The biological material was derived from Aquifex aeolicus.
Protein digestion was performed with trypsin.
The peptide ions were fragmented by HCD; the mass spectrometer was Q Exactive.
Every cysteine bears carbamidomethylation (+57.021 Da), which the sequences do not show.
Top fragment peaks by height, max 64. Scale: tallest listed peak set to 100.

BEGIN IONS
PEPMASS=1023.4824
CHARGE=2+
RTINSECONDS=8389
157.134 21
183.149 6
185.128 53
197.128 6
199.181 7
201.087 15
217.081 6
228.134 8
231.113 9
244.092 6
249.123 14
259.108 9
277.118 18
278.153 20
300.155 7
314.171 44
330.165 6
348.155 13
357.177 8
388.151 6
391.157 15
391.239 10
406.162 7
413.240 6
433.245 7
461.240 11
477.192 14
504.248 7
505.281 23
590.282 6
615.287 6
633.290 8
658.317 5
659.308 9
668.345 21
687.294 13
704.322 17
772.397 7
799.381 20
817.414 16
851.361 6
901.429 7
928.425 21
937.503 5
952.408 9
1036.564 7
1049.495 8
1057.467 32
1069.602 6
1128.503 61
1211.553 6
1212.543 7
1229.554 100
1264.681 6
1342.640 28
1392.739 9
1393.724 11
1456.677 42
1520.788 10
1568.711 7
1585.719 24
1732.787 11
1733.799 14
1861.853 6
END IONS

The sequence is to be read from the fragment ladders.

A precursor at m/z 1023.4824 with charge 2+ means a neutral mass of 2044.950 Da.

y ions: C-terminus first, starting mass water plus a proton (19.018):
y2 278.153: +259.135 = a mass that would fit K + M
y3 391.239: +113.086 = L/I
y4 505.281: +114.042 = N
y5 668.345: +163.064 = Y
y6 799.381: +131.036 = M
y7 928.425: +129.044 = E
y8 1057.467: +129.042 = E
y9 1128.503: +71.036 = A
y10 1229.554: +101.051 = T
y11 1342.640: +113.086 = L/I
y12 1456.677: +114.037 = N
y13 1585.719: +129.042 = E
y14 1732.787: +147.068 = F
Beyond the last y ion, up to the whole peptide (MH+): 313.17 = a gap of unknown composition

With a proton (1.007) as the starting point, the b ladder from the N-terminus reads:
b2 185.128: +184.121 = a mass that would fit A + L/I
b3 314.171: +129.043 = E
b4 461.240: +147.069 = F
b5 590.282: +129.042 = E
b6 704.322: +114.040 = N
b7 817.414: +113.092 = L/I

So far the sequence reads <gap 184.121>EFENLTAEEMYNL<gap 259.135>, with masses in place of the unread parts. L stands for leucine or isoleucine, which have the same mass.

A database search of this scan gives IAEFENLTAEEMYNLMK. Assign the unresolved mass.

184.121: IA, 184.121 by calculation
259.135: MK, 259.135 by calculation
Total: 2044.949 Da calculated, 2044.950 Da from the precursor.

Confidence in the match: very high, 99%
Assignments: 157.134 a2, 185.128 b2, 201.087 internal-AE, 228.134 internal-NL, 244.092 internal-EN, 249.123 internal-EF-CO, 259.108 internal-EF-H2O, 277.118 internal-EF, 278.153 y2, 314.171 b3, 348.155 internal-AEF, 357.177 internal-ENL, 388.151 internal-EFE-H2O, 391.239 y3, 406.162 internal-EFE, 433.245 a4, 461.240 b4, 504.248 internal-FENL, 505.281 y4, 590.282 b5, 615.287 y10^2+, 668.345 y5, 687.294 b6-NH3, 704.322 b6, 799.381 y6, 817.414 b7, 901.429 b8-NH3, 928.425 y7, 1057.467 y8, 1128.503 y9, 1211.553 y10-H2O, 1212.543 y10-NH3, 1229.554 y10, 1342.640 y11, 1456.677 y12, 1568.711 y13-NH3, 1585.719 y13, 1732.787 y14, 1733.799 y14 isotope, 1861.853 y15